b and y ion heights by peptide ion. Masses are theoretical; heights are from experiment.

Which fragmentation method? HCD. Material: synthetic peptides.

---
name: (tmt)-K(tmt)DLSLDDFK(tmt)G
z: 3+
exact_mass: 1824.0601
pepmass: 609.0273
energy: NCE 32
mz_values: [294.218, 351.731, 408.273, 433.297, 451.789, 508.331, 565.845, 580.366, 587.428, 623.358, 695.393, 696.892, 702.455, 810.419, 815.539, 902.571, 923.504, 1010.536, 1123.620, 1130.682, 1245.709]
intensity_values: [5, 100, 18, 12, 30, 14, 47, 38, 2, 61, 22, 5, 5, 13, 1, 2, 5, 8, 10, 2, 2]
annotation: ["b1++", "b2++", "b3++", "y2", "b4++", "b5++", "b6++", "y3", "b1", "b7++", "y4", "b8++", "b2", "y5", "b3", "b4", "y6", "y7", "y8", "b6", "b7"]

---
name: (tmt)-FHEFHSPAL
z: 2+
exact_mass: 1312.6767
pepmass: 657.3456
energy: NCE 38
mz_values: [132.102, 203.139, 300.192, 377.239, 387.224, 395.708, 464.237, 507.753, 514.298, 524.283, 556.280, 591.798, 643.340, 790.409, 927.467, 1014.500]
intensity_values: [5, 15, 62, 27, 12, 8, 31, 40, 38, 2, 15, 7, 100, 83, 24, 10]
annotation: ["y1", "y2", "y3", "b1", "y4", "b4++", "b5++", "b6++", "b2", "y5", "b7++", "b8++", "b3", "b4", "b5", "b6"]

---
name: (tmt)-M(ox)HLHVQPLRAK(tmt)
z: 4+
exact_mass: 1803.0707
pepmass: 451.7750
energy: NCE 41
mz_values: [257.636, 376.276, 377.206, 382.707, 393.250, 407.279, 447.313, 471.308, 476.631, 496.271, 514.265, 520.843, 589.372, 627.349, 645.914, 813.551, 941.609]
intensity_values: [7, 45, 19, 11, 21, 36, 29, 48, 4, 6, 33, 100, 49, 19, 11, 15, 6]
annotation: ["b2++", "y1", "b1", "b4++", "y8+++", "y5++", "y2", "y6++", "y10+++", "b6++", "b2", "y7++", "y8++", "b3", "y9++", "y5", "y6"]

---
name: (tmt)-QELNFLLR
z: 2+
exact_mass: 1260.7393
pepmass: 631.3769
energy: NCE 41
mz_values: [175.119, 288.203, 358.229, 401.287, 487.271, 548.355, 600.355, 662.398, 714.398, 775.482, 861.467, 904.525, 974.551]
intensity_values: [100, 14, 12, 3, 24, 5, 13, 3, 49, 10, 24, 8, 9]
annotation: ["y1", "y2", "b1", "y3", "b2", "y4", "b3", "y5", "b4", "y6", "b5", "y7", "b6"]

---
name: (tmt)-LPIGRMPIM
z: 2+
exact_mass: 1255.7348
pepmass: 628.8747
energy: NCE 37
mz_values: [150.058, 263.142, 343.254, 360.195, 383.760, 449.281, 457.751, 491.236, 497.807, 553.391, 554.349, 610.413, 704.358, 766.514, 817.442, 914.495]
intensity_values: [1, 1, 40, 5, 16, 3, 2, 3, 3, 6, 3, 3, 4, 2, 4, 100]
annotation: ["y1", "y2", "b1", "y3", "b5++", "b6++", "y8++", "y4", "b7++", "b3", "b8++", "b4", "y6", "b5", "y7", "y8"]

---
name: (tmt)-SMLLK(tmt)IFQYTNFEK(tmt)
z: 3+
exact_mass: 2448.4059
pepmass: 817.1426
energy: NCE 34
mz_values: [376.276, 516.338, 572.880, 646.414, 710.444, 766.430, 791.975, 842.499, 867.477]
intensity_values: [50, 50, 75, 50, 100, 25, 50, 25, 50]
annotation: ["y1", "b5++", "b6++", "b7++", "b8++", "y4", "b9++", "b10++", "y5"]

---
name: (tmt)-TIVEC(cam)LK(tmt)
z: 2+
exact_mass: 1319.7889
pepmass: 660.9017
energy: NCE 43
mz_values: [331.218, 376.276, 444.302, 489.360, 543.370, 649.390, 672.413, 778.433, 832.444, 877.501, 945.528, 990.586]
intensity_values: [100, 57, 65, 21, 33, 28, 28, 24, 17, 17, 5, 10]
annotation: ["b1", "y1", "b2", "y2", "b3", "y3", "b4", "y4", "b5", "y5", "b6", "y6"]

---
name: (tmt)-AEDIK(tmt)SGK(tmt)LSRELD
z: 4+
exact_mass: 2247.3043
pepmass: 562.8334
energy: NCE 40
mz_values: [134.045, 247.129, 301.207, 430.250, 506.315, 508.313, 530.991, 544.010, 545.277, 551.829, 568.685, 573.020, 573.838, 607.028, 617.354, 650.042, 658.361, 668.068, 732.389, 1233.700]
intensity_values: [6, 6, 9, 12, 30, 12, 6, 12, 100, 3, 76, 12, 3, 12, 9, 6, 6, 3, 6, 3]
annotation: ["y1", "y2", "b1", "b2", "b8+++", "b5++", "y10+++", "b9+++", "b3", "b6++", "y11+++", "b10+++", "y8++", "y12+++", "y9++", "y13+++", "b4", "b12+++", "y6", "y9"]